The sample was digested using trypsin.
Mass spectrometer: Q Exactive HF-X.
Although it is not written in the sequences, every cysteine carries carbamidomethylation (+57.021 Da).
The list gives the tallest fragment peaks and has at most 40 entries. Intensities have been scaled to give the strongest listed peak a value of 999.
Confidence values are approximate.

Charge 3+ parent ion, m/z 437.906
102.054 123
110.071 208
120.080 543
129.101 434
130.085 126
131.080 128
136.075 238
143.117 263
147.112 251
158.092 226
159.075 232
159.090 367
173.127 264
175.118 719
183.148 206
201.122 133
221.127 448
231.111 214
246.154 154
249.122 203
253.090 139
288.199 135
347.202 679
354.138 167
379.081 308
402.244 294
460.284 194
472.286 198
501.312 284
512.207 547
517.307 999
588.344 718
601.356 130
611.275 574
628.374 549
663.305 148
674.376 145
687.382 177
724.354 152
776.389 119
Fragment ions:
* 175.12 = y1 +R
* 246.15 = y2 +A
* 347.20 = y3 +T
* 460.28 = y4 +L
* 517.31 = y5 +G
* 588.34 = y6 +A
* 159.08 = b2 +SA
* 512.21 = b5 +THD
* 611.28 = b6 +V
* 724.35 = b7 +L
* 158.09 = y1-17
* 131.08 = a2
* 253.09 = int. HD
* 354.14 = int. THD
* 110.07 = imm. H
Proposed peptides:
#1 SATHDVLAGLTAR (0.99)
Modified residues: none
Calculated monoisotopic mass: 1310.6943 Da
Share of listed intensity explained: 48%
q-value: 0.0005
Precursor neutral mass: 1310.696 Da